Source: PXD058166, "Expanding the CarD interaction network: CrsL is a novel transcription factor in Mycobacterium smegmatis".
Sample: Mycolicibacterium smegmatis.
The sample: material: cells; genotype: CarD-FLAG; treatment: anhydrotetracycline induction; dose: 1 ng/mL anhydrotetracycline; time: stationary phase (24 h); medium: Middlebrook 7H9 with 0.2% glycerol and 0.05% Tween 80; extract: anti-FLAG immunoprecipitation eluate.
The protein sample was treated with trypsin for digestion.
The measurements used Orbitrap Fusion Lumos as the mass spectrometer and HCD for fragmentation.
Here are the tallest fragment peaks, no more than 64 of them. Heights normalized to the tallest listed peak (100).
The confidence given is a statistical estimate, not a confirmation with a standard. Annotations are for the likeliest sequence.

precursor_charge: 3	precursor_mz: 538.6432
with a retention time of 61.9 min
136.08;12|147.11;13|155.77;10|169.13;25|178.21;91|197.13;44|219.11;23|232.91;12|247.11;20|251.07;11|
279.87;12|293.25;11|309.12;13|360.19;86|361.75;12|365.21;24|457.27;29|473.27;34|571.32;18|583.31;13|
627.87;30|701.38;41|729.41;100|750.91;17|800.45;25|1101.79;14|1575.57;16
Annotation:
mz,ion
136.08,Imm-Y
147.11,y1
169.13,a2
197.13,b2
360.19,b3
365.21,y6++
457.27,y8++
473.27,b4
571.32,y10++
583.31,internal PKDLE
627.87,y11++
701.38,b6
729.41,y6
800.45,y7
Candidate peptides:
1) [+26.0157]-LGYLLDLAPKDLEK, probability 90%
Monoisotopic mass: 1612.9076 Da
Backbone bonds with an ion: 7 of 13
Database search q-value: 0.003
Precursor neutral mass: 1612.908 Da
Residues whose order the peaks leave open: L1-G2, L5-D6, P9-E13